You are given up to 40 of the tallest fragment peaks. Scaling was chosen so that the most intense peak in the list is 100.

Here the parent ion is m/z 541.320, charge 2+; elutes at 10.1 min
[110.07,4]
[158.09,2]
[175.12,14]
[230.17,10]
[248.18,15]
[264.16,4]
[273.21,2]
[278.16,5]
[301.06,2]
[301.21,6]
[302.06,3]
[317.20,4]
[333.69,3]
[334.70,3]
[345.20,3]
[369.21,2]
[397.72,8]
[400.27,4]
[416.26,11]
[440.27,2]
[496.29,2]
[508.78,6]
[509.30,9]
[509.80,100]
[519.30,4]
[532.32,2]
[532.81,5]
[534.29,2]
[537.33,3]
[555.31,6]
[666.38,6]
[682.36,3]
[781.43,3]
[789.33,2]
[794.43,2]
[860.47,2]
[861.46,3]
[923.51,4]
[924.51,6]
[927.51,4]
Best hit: (tmt)-AVHEAGLR (prob. 0.99)
Modifications: a TMT 6/10/11-plex tag on the N-terminus; Monoisotopic mass: 1080.6243 Da; Share of listed intensity explained: 32%; Order not fixed by the main ion series: none
Labelled peaks:
| m/z | ion |
|---|---|
| 110.07 | Imm-H |
| 158.09 | y1-NH3 |
| 175.12 | y1 |
| 230.17 | cleaved tag |
| 273.21 | a1 |
| 301.21 | b1 |
| 333.69 | b4++ |
| 369.21 | b5++ |
| 397.72 | b6++ |
| 400.27 | b2 |
| 416.26 | y4 |
| 532.32 | prec-H2O++ |
| 532.81 | prec-NH3++ |
| 537.33 | b3 |
| 666.38 | b4 |
| 682.36 | y6 |
| 781.43 | y7 |
| 794.43 | b6 |

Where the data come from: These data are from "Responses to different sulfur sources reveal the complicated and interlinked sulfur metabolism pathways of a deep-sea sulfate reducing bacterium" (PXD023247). The sample originates from Oceanidesulfovibrio marinus. Recorded for this sample: run type: fraction series; strain: CS1; material: cells. Enzymatic digestion was performed using trypsin. Instrument: Q Exactive Plus (fragmentation by HCD).